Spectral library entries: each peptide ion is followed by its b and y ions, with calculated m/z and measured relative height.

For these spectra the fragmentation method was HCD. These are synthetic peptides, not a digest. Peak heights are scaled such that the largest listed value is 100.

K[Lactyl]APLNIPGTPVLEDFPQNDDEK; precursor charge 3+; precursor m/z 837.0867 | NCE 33
147.113	25	y1
272.160	20	b2
276.155	8	y2
423.185	17	y7^2
506.209	6	y4
596.340	8	b5
620.252	17	y5
709.424	52	b6
845.364	100	y7
964.546	9	b9
992.432	34	y8
1107.459	23	y9
1236.501	23	y10
1349.586	25	y11
1448.654	19	y12

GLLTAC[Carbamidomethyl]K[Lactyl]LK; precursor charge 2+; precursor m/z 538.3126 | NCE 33
147.113	50	y1
171.113	100	b2
260.197	21	y2
284.197	35	b3
385.245	21	b4
460.313	45	y3
816.428	5	b7

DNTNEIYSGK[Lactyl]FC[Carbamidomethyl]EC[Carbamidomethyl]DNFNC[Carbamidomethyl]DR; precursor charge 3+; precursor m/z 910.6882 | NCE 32
175.119	100	y1
225.592	5	y3^2
230.077	49	b2
290.146	17	y2
331.125	21	b3
445.168	18	b4
574.210	48	b5
687.294	44	b6
815.838	5	b13^2
825.331	4	y6
850.358	9	b7
937.390	2	b8
1022.385	9	y15^2
1078.927	4	y16^2
1250.994	15	y19^2

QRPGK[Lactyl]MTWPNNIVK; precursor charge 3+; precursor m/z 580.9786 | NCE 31
147.113	19	y1
180.136	1	y3^2
246.181	7	y2
285.167	25	b2
294.179	1	y5^2
320.182	25	b5^2
342.706	35	y6^2
359.265	4	y3
385.703	9	b6^2
435.745	3	y7^2
436.226	17	b7^2
473.308	6	y4
529.266	15	b8^2
577.792	1	b9^2
587.351	6	y5
639.357	19	b5
684.404	100	y6
770.398	11	b6
870.483	19	y7
871.445	17	b7
971.531	8	y8
1057.525	5	b8
1102.571	2	y9

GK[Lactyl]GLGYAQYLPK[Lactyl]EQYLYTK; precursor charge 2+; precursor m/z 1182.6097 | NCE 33
147.113	13	y1
248.160	10	y2
258.145	15	b2
315.166	46	b3
411.224	18	y3
428.250	10	b4
485.272	7	b5
524.308	11	y4
687.371	16	y5
815.430	10	y6
944.472	13	y7
1010.494	19	b9
1123.578	16	b10
1241.641	100	y9
1354.725	31	y10
1517.789	17	y11

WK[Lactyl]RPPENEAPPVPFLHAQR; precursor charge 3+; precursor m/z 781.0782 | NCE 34
175.119	38	y1
256.140	5	y4^2
272.156	7	b3^2
374.215	5	y3
387.203	5	b2
434.743	28	y7^2
490.751	8	b7^2
511.274	21	y4
543.304	12	b3
555.272	26	b8^2
581.330	64	y10^2
590.791	9	b9^2
624.358	11	y5
639.317	12	b10^2
771.426	9	y6
851.439	7	y15^2
866.452	6	b6
868.479	100	y7
967.547	8	y8
980.495	7	b7
1064.600	63	y9
1109.537	41	b8
1161.653	45	y10
1180.575	72	b9
1473.749	5	b12

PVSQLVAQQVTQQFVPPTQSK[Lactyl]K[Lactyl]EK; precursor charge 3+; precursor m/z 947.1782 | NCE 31
147.113	14	y1
197.128	16	b2
284.160	5	b3
412.219	6	b4
476.271	4	y3
525.303	10	b5
545.293	10	y8^2
593.819	43	y9^2
624.372	14	b6
676.388	1	y4
695.409	3	b7
780.917	9	y12^2
823.467	10	b8
891.478	4	y6
951.526	7	b9
1050.594	23	b10
1089.579	14	y8
1108.582	2	y18^2
1186.631	100	y9
1279.700	1	b12
1285.700	4	y10
1432.768	2	y11
1789.933	1	y14